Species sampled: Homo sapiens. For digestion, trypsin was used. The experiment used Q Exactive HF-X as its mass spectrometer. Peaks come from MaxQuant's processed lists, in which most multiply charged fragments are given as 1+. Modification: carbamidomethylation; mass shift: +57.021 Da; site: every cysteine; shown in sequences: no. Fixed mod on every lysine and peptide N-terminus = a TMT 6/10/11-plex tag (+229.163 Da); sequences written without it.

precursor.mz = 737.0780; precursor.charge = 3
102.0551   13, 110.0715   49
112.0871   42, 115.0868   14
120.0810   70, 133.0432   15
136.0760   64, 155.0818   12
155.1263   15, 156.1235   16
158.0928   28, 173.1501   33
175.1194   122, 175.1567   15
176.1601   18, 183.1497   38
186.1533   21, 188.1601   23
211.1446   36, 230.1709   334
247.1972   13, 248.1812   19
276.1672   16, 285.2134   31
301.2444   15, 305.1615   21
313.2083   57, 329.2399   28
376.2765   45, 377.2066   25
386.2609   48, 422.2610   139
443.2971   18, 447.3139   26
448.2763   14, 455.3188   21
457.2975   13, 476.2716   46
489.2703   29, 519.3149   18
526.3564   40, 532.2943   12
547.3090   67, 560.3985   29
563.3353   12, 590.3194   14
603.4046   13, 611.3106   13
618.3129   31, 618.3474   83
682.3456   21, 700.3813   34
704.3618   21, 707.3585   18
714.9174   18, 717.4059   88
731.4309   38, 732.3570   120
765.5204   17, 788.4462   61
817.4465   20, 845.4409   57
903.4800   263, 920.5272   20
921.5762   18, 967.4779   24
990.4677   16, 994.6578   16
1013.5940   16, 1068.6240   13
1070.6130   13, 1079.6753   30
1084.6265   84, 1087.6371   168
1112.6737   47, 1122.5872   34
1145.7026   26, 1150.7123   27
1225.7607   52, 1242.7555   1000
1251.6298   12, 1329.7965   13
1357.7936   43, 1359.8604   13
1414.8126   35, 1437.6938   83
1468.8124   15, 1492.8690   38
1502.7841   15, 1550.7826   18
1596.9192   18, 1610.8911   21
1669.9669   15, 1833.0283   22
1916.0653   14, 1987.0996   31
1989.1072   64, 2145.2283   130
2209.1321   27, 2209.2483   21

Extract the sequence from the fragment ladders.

The precursor's neutral mass is 2208.212 Da, given m/z 737.0780 and charge 3+.

Reading from the C-terminal end, the y series starts at water plus a proton (19.018):
y1 175.1194: +156.1016 = R
y 563.3353: +388.2159 = a gap (residues unknown)
y 717.4059: +154.0706 = a gap (could be G + P, in either order)
y 788.4462: +71.0403 = A
y 1145.7026: +357.2564 = K(+229.16)
y 1242.7555: +97.0529 = P
y 1357.7936: +115.0381 = D
y 1414.8126: +57.0190 = G
y 1669.9669: +255.1543 = a gap (could be R + V, in either order)
y 1833.0283: +163.0614 = Y
From the end of the y ladder to the whole peptide (MH+): 376.19 = M(+15.99) with the terminal +229.16

b series, reading in from the N-terminus, initial value a proton (1.007):
b1 377.2066: +376.1993 = M(+15.99) with the terminal +229.16
b3 611.3106: +234.1040 = a gap (could be A + Y, or F + S, or H + P, in either order)
b4 682.3456: +71.0350 = A
b 967.4779: +285.1323 = a gap (could be E + R, or V + W, in either order)

Between the cleavages of b 611.3106 and y 1669.9669, by the precursor mass: 71.05 = A
Between the cleavages of b 682.3456 and y 1414.8126, by the precursor mass: 113.07 = L/I

Sequence with mass gaps: M[Oxidation]YAALGDPKA<gap 154.0706><gap 388.2159>R. Read L as L or I.

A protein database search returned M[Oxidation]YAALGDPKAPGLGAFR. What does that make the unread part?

PG accounts for the 154.0706 gap (calc. 154.074).
LGAF accounts for the 388.2159 gap (calc. 388.211).
Calculated mass 2208.213 Da; observed 2208.212 Da.

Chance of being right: 0.99
What each peak is: y1 (175.12) | y5 (563.34) | y7 (717.41) | y8 (788.45) | y9 (1145.70) | y10 (1242.76) | y11 (1357.79) | y12 (1414.81) | y15 (1669.97) | y16 (1833.03) | b1 (377.21) | b3 (611.31) | b4 (682.35) | b7 (967.48) | y1-NH3 (158.09) | y2-NH3 (305.16) | y7-NH3 (700.38) | b2-CH4SO (476.27) | b3-CH4SO (547.31) | b4-CH4SO (618.35) | b5-CH4SO (731.43) | b7-CH4SO (903.48) | int. PKA (526.36) | Imm-R-NH3 (112.09) | Imm-F (120.08) | Imm-Y (136.08) | cleaved tag (230.17)